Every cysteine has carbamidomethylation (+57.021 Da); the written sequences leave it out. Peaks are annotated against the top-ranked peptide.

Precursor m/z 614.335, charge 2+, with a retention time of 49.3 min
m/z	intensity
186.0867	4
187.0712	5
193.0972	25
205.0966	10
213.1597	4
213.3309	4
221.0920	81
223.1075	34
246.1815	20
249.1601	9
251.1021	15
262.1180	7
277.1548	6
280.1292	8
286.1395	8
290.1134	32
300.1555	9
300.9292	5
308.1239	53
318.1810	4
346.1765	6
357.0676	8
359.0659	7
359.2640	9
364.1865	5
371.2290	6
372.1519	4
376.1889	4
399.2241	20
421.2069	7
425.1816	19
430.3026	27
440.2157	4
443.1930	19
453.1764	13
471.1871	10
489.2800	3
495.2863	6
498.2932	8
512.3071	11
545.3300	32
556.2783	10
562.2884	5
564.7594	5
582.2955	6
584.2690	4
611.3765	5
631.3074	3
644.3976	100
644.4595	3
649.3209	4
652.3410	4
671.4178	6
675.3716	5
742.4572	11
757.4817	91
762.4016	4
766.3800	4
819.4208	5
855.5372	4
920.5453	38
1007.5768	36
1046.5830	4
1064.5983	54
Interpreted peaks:
int. DA: 187.0712
a2: 193.0972
int. IV: 213.1597
b2: 221.0920
int. SY-CO: 223.1075
y2: 246.1815
int. YI-CO: 249.1601
int. SY: 251.1021
int. YI: 277.1548
a3: 280.1292
int. VDA: 286.1395
b3-H2O: 290.1134
int. DAL: 300.1555
b3: 308.1239
int. SYI-H2O: 346.1765
y3: 359.2640
int. SYI: 364.1865
int. IVDA: 399.2241
int. GSYI: 421.2069
y4: 430.3026
a4: 443.1930
b4-H2O: 453.1764
b4: 471.1871
y9-H2O++: 495.2863
y5: 545.3300
a5: 556.2783
b5: 584.2690
y6: 644.3976
y7: 757.4817
y8: 920.5453
y9: 1007.5768
y10-H2O: 1046.5830
y10: 1064.5983
Top hit: YGSYIVDALVK (prob. 99%)
Modified residues: none | Intensity explained: 81% | Bonds covered: 9 of 10 | Precursor neutral mass: 1226.655 Da | Order not shown by the fragments: V10-K11

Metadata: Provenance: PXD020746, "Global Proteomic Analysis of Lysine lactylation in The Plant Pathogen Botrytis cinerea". Mycelia grown in YEPD, lysed in urea buffer, TCA/acetone precipitated, trypsin digested, high-pH reverse-phase fractionated, anti-lactyllysine immunoaffinity enriched; nanoLC C18 reversed-phase, Q Exactive Orbitrap data-dependent MS/MS. Cleaved with trypsin. Acquisition: HCD on Q Exactive HF.